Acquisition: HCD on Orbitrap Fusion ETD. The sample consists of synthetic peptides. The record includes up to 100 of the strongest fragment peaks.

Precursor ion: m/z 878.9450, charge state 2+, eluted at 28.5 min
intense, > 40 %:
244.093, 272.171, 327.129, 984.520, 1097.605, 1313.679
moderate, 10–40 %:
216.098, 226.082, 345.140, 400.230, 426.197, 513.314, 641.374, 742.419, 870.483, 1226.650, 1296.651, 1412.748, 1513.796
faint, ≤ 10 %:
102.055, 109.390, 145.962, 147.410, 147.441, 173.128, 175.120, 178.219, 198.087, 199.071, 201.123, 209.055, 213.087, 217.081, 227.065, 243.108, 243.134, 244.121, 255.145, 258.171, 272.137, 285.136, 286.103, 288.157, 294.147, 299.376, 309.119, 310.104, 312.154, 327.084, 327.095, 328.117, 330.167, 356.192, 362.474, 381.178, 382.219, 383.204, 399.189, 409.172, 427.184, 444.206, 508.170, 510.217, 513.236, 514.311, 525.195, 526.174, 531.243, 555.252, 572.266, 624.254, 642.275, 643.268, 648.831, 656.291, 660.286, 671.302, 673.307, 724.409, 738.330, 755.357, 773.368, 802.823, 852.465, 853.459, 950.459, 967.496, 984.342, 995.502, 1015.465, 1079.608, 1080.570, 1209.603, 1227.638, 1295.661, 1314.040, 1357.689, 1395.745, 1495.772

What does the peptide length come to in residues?
The peptide is 15 residues long.

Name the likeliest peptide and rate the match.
{"NETVSELNQTQLQPR": "99%"}

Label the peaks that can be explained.
1313.679,y11
272.171,y2
984.520,y8
327.129,b3-H2O
1097.605,y9
244.093,b2
742.419,y6
426.197,b4-H2O
400.230,y3
1226.650,y10
1412.748,y12
345.140,b3
870.483,y7
513.314,y4
641.374,y5
226.082,b2-H2O
1513.796,y13
216.098,a2
1296.651,y11-NH3
967.496,y8-NH3
175.120,y1
1227.638,y10 isotope
201.123,int. TV
173.128,int. TV-CO
755.357,b7-H2O
642.275,b6-H2O
773.368,b7
199.071,int. SE-H2O
1295.661,y11-H2O
217.081,int. SE
531.243,b5
444.206,b4
427.184,b4-NH3
1080.570,y9-NH3
288.157,int. TVS
382.219,y3-H2O
312.154,int. ETV-H2O
255.145,y2-NH3
383.204,y3-NH3
328.117,b3-NH3
853.459,y7-NH3
660.286,b6
1015.465,b9
852.465,y7-H2O
648.831,y11-NH3++
724.409,y6-H2O
102.055,immonium E
227.065,b2-NH3
514.311,y4 isotope
243.108,int. NQ
1495.772,y13-H2O
643.268,b6-H2O isotope
330.167,int. ETV
356.192,int. LNQ
243.134,int. EL

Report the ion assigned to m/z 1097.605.
At m/z 1097.605 the ion is y9, which denotes the last 9 residues (LNQTQLQPR), charge 1+.